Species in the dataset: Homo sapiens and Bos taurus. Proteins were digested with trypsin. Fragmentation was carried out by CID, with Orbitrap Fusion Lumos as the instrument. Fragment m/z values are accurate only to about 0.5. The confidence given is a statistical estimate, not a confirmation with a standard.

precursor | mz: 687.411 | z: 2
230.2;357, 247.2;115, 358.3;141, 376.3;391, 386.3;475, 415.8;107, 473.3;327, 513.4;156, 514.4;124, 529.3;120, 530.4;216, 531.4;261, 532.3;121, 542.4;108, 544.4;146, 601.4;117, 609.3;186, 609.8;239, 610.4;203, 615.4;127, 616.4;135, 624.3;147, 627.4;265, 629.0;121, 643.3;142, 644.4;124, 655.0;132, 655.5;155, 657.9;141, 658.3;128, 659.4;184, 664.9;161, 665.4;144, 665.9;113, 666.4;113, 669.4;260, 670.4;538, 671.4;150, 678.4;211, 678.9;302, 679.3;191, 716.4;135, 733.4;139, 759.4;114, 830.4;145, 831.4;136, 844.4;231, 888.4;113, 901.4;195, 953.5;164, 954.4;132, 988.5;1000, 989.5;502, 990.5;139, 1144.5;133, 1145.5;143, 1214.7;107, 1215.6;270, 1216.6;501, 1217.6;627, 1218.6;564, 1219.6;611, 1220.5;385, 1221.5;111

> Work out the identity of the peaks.
y1-H2O	358.3
y1	376.3
y6^2	415.8
y2 or b3	473.3
y3-NH3	513.4
y3	530.4
b4	544.4
b5	615.4
y4	658.3
parent-H2O^2	678.9
b6	716.4
y5	759.4
y6	830.4
b7	844.4
y7 or b8	901.4

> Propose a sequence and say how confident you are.
1. (tmt)-AATAATQGPK(tmt)	near certain, 99%

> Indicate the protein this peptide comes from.
Zinc finger protein 48 (ZNF48, Q96MX3, Homo sapiens), residues 260 to 269.

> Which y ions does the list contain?
y1, y3, y4, y5 and y6.

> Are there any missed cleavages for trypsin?
It has none.